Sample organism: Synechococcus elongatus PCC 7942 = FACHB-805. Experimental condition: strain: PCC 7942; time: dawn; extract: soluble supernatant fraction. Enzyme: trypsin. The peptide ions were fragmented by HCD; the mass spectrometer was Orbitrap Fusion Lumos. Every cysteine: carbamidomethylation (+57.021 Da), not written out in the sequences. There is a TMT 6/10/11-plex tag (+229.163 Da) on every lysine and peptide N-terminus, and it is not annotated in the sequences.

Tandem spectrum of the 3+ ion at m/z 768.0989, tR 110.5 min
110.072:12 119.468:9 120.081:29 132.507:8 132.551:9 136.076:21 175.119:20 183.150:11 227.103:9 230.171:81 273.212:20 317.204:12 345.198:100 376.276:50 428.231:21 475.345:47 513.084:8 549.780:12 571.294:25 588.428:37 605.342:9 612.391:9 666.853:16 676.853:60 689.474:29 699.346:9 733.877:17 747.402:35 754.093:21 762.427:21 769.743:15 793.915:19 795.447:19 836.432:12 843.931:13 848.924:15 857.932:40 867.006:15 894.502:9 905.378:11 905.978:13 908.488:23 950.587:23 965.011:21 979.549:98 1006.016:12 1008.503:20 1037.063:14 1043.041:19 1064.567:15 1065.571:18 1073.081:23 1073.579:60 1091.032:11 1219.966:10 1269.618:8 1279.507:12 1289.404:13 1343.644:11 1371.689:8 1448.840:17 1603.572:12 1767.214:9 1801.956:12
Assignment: DPEQRPITADNFTIVK
Confidence in the match: 0.99
Modified residues: only the fixed ones | Elemental formula: C97[13C]8H170N24[15N]2O31 | Precursor mass error: +0.6 ppm | Share of listed intensity explained: 51% | Bonds covered: 10 of 15 | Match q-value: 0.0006 | Organism: Synechococcus elongatus | Residues the ladder does not order: P2-E3, P6-D10
Assignments:
- 376.276: y1
- 475.345: y2
- 588.428: y3
- 689.474: y4
- 950.587: y6
- 979.549: y15^2+
- 345.198: b1
- 571.294: b3
- 699.346: b4
- 428.231: b5^2+
- 676.853: b10^2+
- 733.877: b11^2+
- 857.932: b13^2+
- 848.924: b13-H2O^2+
- 317.204: a1
- 762.427: precursor-NH3^3+
- 227.103: int(PE)
- 120.081: immonium F
- 230.171: intact tag